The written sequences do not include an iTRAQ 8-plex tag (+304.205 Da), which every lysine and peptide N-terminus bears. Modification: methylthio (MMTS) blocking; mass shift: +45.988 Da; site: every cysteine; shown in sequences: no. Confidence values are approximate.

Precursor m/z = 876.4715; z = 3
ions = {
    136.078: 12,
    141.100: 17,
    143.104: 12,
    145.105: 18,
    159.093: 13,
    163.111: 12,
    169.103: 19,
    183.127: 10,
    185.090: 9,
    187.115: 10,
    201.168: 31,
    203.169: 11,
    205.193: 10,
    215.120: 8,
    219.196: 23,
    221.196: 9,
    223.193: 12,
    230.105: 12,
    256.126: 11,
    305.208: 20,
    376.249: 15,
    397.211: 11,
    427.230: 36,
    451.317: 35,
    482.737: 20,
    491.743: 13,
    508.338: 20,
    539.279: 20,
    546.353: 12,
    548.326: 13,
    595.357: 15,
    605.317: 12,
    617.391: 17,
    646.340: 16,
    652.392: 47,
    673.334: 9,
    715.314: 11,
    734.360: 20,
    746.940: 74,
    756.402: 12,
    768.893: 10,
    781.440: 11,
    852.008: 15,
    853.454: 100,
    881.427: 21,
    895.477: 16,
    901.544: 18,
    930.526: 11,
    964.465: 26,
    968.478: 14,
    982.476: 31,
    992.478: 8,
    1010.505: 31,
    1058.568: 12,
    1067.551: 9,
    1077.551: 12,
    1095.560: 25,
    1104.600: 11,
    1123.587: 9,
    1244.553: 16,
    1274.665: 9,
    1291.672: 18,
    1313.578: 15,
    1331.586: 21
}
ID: ANDEFTLVSPAIDNDRGGK [90%]
Modified residues: only the fixed ones
Elemental formula: C99[13C]14H183N31[15N]2O38
Monoisotopic mass: 2626.3812 Da
Precursor mass error: +4.4 ppm
Explained intensity: 18%
Cleavages seen: 8 of 18
Identified fragments:
mz,ion
451.317,y1
508.338,y2
376.249,b1
605.317,b3
734.360,b4
881.427,b5
982.476,b6
1095.560,b7
964.465,b6-H2O
1077.551,b7-H2O

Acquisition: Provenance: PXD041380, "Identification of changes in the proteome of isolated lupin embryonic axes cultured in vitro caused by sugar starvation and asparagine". The study covers Lupinus albus and Lupinus mutabilis. Experimental condition: material: embryonic axes; time: 96 h in vitro culture; medium: Heller medium. Protease: trypsin. Spectrometer: Q Exactive.